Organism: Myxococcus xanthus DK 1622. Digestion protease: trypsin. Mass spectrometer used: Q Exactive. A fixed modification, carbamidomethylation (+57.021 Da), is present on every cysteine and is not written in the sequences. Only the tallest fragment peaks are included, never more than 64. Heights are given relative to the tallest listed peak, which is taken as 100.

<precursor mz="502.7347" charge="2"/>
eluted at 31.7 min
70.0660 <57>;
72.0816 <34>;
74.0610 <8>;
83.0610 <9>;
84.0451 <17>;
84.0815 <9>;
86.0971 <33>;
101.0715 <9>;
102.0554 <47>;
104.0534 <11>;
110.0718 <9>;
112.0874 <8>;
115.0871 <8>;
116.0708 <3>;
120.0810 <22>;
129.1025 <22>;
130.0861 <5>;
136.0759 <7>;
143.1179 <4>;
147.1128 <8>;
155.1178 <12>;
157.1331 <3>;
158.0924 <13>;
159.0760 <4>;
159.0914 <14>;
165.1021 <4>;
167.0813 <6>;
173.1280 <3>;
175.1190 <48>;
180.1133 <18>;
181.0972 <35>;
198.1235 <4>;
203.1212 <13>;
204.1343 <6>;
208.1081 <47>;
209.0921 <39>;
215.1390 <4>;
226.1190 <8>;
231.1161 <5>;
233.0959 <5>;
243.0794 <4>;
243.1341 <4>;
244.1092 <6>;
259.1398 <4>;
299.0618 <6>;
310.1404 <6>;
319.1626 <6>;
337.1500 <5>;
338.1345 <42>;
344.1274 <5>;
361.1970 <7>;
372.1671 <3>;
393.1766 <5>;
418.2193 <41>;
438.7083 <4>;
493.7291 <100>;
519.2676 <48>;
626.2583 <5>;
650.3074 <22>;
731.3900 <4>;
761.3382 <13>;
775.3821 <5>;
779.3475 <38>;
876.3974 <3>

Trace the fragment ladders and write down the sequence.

The precursor, m/z 502.7347 with charge state 2+, has neutral mass 1003.455 Da.

From a start of water plus a proton (19.018), the y ions read from the C-terminal end:
y1 175.1190: +156.1012 = R
y2 361.1970: +186.0780 = W
y3 418.2193: +57.0223 = G
y4 519.2676: +101.0483 = T
y5 650.3074: +131.0398 = M
y6 779.3475: +129.0401 = E
y7 876.3974: +97.0499 = P
Spacing between the final y ion and MH+: 128.06 = Q

QPEMTGWR, calculated mass 1003.455 Da, is the peptide that was matched.

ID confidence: very strong
Ion assignments: y1 +R = 175.1190 | y2 +W = 361.1970 | y3 +G = 418.2193 | y4 +T = 519.2676 | y5 +M = 650.3074 | y6 +E = 779.3475 | y7 +P = 876.3974 | y7^2 = 438.7083 | b2 +QP = 226.1190 | y1-NH3 = 158.0924 | y6-H2O = 761.3382 | b2-H2O = 208.1081 | b2-NH3 = 209.0921 | b3-H2O = 337.1500 | b3-NH3 = 338.1345 | b6-H2O = 626.2583 | a1 = 101.0715 | a2 = 198.1235 | p-H2O^2 = 493.7291 | int. TG = 159.0760 | int. MT = 233.0959 | int. GW = 244.1092 | imm. P = 70.0660 | imm. T = 74.0610 | imm. E-H2O = 84.0451 | imm. E = 102.0554 | imm. M = 104.0534 | imm. R-NH3 = 112.0874 | imm. W = 159.0914